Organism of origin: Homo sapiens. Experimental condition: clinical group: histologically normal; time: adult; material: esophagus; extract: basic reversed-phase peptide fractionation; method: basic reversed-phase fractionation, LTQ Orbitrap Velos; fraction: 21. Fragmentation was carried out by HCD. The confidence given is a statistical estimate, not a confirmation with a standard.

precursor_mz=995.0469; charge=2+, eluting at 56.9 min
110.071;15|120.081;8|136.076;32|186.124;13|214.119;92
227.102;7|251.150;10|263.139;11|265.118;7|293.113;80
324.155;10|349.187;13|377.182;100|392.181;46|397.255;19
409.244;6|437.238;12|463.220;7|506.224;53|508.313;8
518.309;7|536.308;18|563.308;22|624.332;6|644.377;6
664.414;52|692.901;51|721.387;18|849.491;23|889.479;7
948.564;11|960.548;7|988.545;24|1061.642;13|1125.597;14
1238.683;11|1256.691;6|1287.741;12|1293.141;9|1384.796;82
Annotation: 397.26: y3 +HLK | 664.41: y6 +PAV | 849.49: y8 +GQ | 948.56: y9 +V | 1061.64: y10 +L | 1287.74: y12 +PE | 644.38: y12²⁺ | 1384.80: y13 +P | 692.90: y13²⁺ | 214.12: b2 +[Carbamyl]-AV | 377.18: b3 +Y | 506.22: b4 +E | 186.12: a2 | 349.19: a3 | 227.10: PE internal | 251.15: HL internal | 263.14: VY internal | 265.12: YE-CO internal | 293.11: YE internal | 324.16: PPE internal | 392.18: VYE internal | 437.24: PPEL internal | 518.31: PAVHL internal | 536.31: PPELV internal | 624.33: PELVGQ internal | 110.07: imm. H | 136.08: imm. Y
Call: [Carbamyl]-AVYEVPPELVGQPAVHLK
Confidence: 0.99
Alternative assignments: -
Modifications: carbamylation on the N-terminus | Formula: C92H145N23O26 | Error: +3.1 ppm | Cleavages seen: 10 of 17 | Protein match: Calpain-1 catalytic subunit (CAPN1, P07384)